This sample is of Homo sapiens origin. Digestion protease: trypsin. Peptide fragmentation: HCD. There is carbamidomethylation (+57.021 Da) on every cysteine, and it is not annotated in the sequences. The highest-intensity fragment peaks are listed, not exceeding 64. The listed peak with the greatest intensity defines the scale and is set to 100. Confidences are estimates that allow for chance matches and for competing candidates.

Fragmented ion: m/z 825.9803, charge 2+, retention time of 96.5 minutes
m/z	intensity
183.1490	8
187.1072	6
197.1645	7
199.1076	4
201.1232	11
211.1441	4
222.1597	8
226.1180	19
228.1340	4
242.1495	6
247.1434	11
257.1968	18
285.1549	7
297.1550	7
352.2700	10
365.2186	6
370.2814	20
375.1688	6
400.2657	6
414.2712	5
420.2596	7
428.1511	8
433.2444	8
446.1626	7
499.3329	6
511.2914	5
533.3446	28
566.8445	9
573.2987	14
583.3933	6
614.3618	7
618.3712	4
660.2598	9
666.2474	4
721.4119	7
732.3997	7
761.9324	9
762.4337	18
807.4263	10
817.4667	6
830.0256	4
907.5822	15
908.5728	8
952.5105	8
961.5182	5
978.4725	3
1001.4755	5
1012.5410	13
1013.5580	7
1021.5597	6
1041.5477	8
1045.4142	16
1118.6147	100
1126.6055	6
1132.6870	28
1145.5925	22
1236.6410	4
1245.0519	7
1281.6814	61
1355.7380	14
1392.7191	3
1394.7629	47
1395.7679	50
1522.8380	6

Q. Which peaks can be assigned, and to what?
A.
- y5, 807.43
- y7 +TI, 1021.56
- y8 +P, 1118.61
- y9 +Y, 1281.68
- y10 +I, 1394.76
- y11^2 +K, 761.93
- b2 +KK, 257.20
- b3 +I, 370.28
- b4 +Y, 533.34
- b3-H2O, 352.27
- parent-NH3^2, 817.47
- PT internal, 199.11
- y10 isotope, 1395.77

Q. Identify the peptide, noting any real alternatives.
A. KKIYPTIWWLFR, 0.99